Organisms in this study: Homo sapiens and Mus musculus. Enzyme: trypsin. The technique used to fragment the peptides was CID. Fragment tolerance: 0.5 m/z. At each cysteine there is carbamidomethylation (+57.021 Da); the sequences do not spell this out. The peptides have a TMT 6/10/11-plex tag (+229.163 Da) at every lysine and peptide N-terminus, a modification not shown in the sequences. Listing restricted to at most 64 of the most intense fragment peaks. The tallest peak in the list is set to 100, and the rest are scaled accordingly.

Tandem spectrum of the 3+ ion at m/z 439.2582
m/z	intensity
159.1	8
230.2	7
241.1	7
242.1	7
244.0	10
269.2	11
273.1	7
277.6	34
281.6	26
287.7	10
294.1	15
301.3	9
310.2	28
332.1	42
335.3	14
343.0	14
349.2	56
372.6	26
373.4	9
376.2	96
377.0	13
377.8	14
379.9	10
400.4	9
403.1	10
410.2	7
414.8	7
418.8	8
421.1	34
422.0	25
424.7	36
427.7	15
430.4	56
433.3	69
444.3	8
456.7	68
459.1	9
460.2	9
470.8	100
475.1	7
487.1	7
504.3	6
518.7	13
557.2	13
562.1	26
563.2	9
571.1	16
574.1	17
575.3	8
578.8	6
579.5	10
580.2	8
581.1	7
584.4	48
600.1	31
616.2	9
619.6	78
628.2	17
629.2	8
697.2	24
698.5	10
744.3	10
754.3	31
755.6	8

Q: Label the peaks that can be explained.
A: 376.2 (y1), 562.1 (y2), 281.6 (y2++), 310.2 (y3++), 487.1 (y6++), 343.0 (b1), 697.2 (b4), 349.2 (b4++), 754.3 (b5), 377.8 (b5++), 470.8 (b6++), 433.3 (parent-H2O+++), 159.1 (immonium W), 377.0 (y1 M+1), 563.2 (y2 M+1)

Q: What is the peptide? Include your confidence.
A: IPPCGWK (85%); else another sequence or form (15%)

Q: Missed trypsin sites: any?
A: None present.